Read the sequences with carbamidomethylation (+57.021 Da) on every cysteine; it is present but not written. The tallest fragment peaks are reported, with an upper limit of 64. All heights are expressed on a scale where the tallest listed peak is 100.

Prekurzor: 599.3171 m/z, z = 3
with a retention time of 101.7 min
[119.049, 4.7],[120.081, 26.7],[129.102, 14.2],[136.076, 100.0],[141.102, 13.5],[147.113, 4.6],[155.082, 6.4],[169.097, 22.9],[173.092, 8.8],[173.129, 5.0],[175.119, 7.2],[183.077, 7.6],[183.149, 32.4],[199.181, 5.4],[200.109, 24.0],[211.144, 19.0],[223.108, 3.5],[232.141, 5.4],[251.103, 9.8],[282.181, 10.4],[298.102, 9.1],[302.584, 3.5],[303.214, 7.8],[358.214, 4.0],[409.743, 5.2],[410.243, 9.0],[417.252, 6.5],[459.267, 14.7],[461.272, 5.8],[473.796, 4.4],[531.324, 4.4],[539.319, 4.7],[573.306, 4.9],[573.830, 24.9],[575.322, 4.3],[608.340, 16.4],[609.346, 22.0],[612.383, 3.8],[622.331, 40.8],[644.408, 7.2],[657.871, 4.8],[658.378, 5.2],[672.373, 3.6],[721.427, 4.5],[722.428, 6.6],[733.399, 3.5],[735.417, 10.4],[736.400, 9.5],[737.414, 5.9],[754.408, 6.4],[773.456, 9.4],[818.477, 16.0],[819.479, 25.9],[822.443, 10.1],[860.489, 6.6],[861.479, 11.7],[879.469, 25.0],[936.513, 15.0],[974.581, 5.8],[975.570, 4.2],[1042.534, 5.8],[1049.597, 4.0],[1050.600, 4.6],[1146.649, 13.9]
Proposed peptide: PAILSGAGSYGSLYNLGR
Estimated confidence: 99%
Mods: none
Elemental formula: C80H126N22O25
Matched intensity: 38%
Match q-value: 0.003
Organism: Tenebrio molitor
Observed mass: 1794.929 Da
Cleavage: one end was not made by the enzyme
Order not shown by the fragments: P1-A2, L4-G6, A7-S9, N15-L16
What each peak is: 175.119 [y1], 232.141 [y2], 459.267 [y4], 622.331 [y5], 735.417 [y6], 822.443 [y7], 879.469 [y8], 1042.534 [y9], 169.097 [b2], 282.181 [b3], 539.319 [b6], 754.408 [b9], 736.400 [b9-H2O], 141.102 [a2], 136.076 [immonium Y]

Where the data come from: The analysed material came from Tenebrio molitor. The sample: material: ovary; time: 1 days post-eclosion. Proteins were digested with trypsin. Spectra were acquired by HCD fragmentation; the instrument was Q Exactive HF.